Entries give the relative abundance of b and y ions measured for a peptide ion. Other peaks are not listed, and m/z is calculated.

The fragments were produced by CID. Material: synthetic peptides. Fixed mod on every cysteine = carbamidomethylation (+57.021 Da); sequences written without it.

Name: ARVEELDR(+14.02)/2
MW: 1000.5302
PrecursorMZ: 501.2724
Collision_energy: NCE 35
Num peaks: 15
189.13 450 y1
228.15 60 b2
228.63 20 b4++
293.15 20 b5++
304.16 30 y2
327.21 10 b3
417.25 230 y3
456.26 160 b4
465.75 30 y7++
546.29 200 y4
585.30 230 b5
675.33 150 y5
698.38 90 b6
774.40 340 y6
813.41 999 b7

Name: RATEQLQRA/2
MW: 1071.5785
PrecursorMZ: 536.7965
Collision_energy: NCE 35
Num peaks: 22
228.15 30 b2
229.62 70 b4++
246.16 40 y2
293.65 30 b5++
308.18 20 y5++
329.19 50 b3
350.19 30 b6++
372.70 10 y6++
374.21 80 y3
414.22 70 b7++
423.23 80 y7++
458.24 390 b4
458.75 280 y8++
487.30 150 y4
492.27 999 b8++
586.29 210 b5
615.36 340 y5
699.38 250 b6
744.40 30 y6
827.44 270 b7
845.45 120 y7
916.48 210 y8

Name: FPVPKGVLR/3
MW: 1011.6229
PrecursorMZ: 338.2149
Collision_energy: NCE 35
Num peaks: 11
245.13 50 b2
285.18 40 b5++
286.70 30 y5++
288.20 50 y2
384.76 370 y7++
433.28 999 y8++
441.25 10 b4
444.29 120 y4
569.34 20 b5
572.39 20 y5
669.44 110 y6

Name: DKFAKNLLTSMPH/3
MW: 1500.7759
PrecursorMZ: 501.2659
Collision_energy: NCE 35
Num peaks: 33
156.08 110 y1
231.62 10 b4++
236.10 20 y4++
244.13 90 b2
253.13 200 y2
286.63 50 y5++
295.67 20 b5++
343.17 40 y6++
352.69 20 b6++
384.17 70 y3
391.20 110 b3
399.71 40 y7++
409.23 110 b7++
456.73 60 y8++
462.23 260 b4
465.77 320 b8++
471.20 340 y4
516.30 90 b9++
520.78 60 y9++
556.30 140 y10++
559.81 70 b10++
572.25 879 y5
590.33 100 b5
625.33 60 b11++
629.83 999 y11++
673.86 70 b12++
685.33 180 y6
693.88 20 y12++
704.37 50 b6
798.42 30 y7
817.46 50 b7
912.46 30 y8
930.54 30 b8

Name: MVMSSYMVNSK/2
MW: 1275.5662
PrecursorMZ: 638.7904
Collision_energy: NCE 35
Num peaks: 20
231.12 250 b2
234.14 40 y2
348.19 200 y3
362.16 90 b3
447.26 120 y4
449.19 60 b4
523.74 250 y9++
536.22 60 b5
573.27 60 y10++
578.30 160 y5
699.28 90 b6
741.36 290 y6
828.39 200 y7
830.32 60 b7
915.42 460 y8
929.39 150 b8
1043.44 50 b9
1046.46 999 y9
1130.47 20 b10
1145.53 50 y10

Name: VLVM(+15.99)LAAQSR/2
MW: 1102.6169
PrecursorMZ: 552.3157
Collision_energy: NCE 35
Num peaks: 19
175.12 40 y1
213.16 150 b2
262.15 220 y2
312.23 80 b3
390.21 180 y3
396.71 30 y7++
446.24 999 y8++
459.26 140 b4
461.25 450 y4
502.78 140 y9++
532.28 490 y5
572.35 200 b5
643.38 300 b6
645.37 280 y6
714.42 180 b7
792.40 410 y7
842.48 230 b8
891.47 300 y8
929.51 50 b9

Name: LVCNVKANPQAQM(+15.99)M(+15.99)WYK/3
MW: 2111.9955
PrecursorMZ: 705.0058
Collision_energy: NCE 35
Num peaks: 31
213.16 30 b2
310.18 20 y2
373.19 20 b3
450.24 10 b8++
459.70 10 y6++
495.21 30 y7++
496.26 20 y3
498.77 10 b9++
562.80 80 b10++
586.30 50 b5
598.32 70 b11++
607.77 400 y9++
643.29 40 y4
662.35 50 b12++
664.79 20 y10++
735.86 30 b13++
764.36 100 y12++
785.43 10 b7
790.33 60 y5
809.38 30 b14++
813.89 50 y13++
870.91 200 y14++
899.48 150 b8
902.42 50 b15++
918.38 120 y6
950.93 999 y15++
983.95 140 b16++
989.42 150 y7
1000.46 20 y16++
1124.59 10 b10
1214.53 10 y9

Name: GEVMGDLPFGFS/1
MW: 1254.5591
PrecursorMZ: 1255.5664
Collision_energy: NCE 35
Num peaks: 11
554.26 679 y5
667.34 130 y6
702.31 120 b7
782.37 10 y7
799.37 20 b8
839.39 60 y8
946.43 150 b9
970.43 130 y9
1003.46 150 b10
1069.50 50 y10
1150.52 999 b11

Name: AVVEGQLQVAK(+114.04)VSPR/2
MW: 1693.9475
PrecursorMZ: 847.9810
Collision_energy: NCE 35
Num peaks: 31
270.18 20 b3
272.17 180 y2
359.20 759 y3
399.22 50 b4
456.25 30 b5
458.27 490 y4
499.79 20 y8++
556.33 60 y9++
584.30 100 b6
619.35 20 b11++
620.36 30 y10++
648.87 170 y11++
697.39 280 b7
700.41 689 y5
713.39 200 y12++
762.93 400 y13++
771.45 999 y6
812.46 60 y14++
825.45 350 b8
870.52 579 y7
924.51 460 b9
995.55 370 b10
998.57 799 y8
1111.66 440 y9
1237.69 250 b11
1239.72 120 y10
1296.74 220 y11
1336.76 579 b12
1423.79 250 b13
1425.78 90 y12
1524.85 20 y13

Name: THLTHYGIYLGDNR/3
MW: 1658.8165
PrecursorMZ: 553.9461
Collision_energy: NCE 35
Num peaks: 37
175.12 20 y1
227.13 20 b4++
231.11 10 y4++
239.11 100 b2
287.65 30 y5++
289.16 390 y2
295.66 40 b5++
352.20 100 b3
369.18 100 y6++
377.19 140 b6++
404.19 90 y3
405.70 200 b7++
425.72 40 y7++
453.25 70 b4
454.24 40 y8++
461.21 999 y4
462.24 899 b8++
535.77 230 y9++
543.77 769 b9++
574.29 470 y5
590.30 180 b5
600.31 829 b10++
604.30 60 y10++
628.82 180 b11++
654.82 180 y11++
686.34 529 b12++
711.36 500 y12++
737.36 430 y6
743.36 30 b13++
753.37 110 b6
779.89 30 y13++
810.39 50 b7
850.44 60 y7
907.46 120 y8
923.47 150 b8
1070.53 30 y9
1086.54 50 b9

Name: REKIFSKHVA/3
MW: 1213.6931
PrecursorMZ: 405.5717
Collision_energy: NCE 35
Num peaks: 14
189.12 352 y2
264.17 294 b4++
286.15 118 b2
326.18 352 y3
337.70 587 b5++
344.69 411 y6++
414.25 646 b3
445.27 999 b7++
454.28 118 y4
513.80 940 b8++
527.33 352 b4
541.31 587 y5
563.33 470 b9++
688.38 294 y6

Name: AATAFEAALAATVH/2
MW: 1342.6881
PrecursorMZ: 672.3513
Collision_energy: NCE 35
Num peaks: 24
244.13 10 b3
255.15 50 y2
315.17 30 b4
356.19 470 y3
427.23 999 y4
462.23 70 b5
498.27 779 y5
550.79 20 y11++
591.28 110 b6
601.31 100 y12++
611.35 380 y6
636.83 30 y13++
662.31 150 b7
682.39 260 y7
733.35 200 b8
753.43 250 y8
846.44 589 b9
882.47 260 y9
917.47 869 b10
988.51 589 b11
1029.54 230 y10
1089.56 40 b12
1100.57 40 y11
1188.63 20 b13

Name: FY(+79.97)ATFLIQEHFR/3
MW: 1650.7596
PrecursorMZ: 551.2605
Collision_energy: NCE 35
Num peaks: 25
175.12 100 y1
230.13 100 y3++
294.65 30 y4++
322.19 250 y2
358.68 100 y5++
391.11 360 b2
415.22 340 y6++
459.25 410 y3
462.14 190 b3
471.76 250 y7++
545.30 609 y8++
563.19 60 b4
588.29 609 y4
595.82 190 y9++
631.34 859 y10++
665.80 140 b10++
710.26 360 b5
716.35 999 y5
739.33 100 b11++
752.85 410 y11++
823.34 759 b6
829.43 280 y6
936.43 110 b7
942.52 30 y7
1193.53 20 b9

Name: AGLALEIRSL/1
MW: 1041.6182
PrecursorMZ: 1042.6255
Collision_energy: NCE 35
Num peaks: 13
313.19 19 b4
375.24 113 y3
426.27 57 b5
488.32 999 y4
555.31 283 b6
617.36 57 y5
668.40 132 b7
730.45 57 y6
801.48 94 y7
824.50 961 b8
911.53 358 b9
914.57 113 y8
971.59 38 y9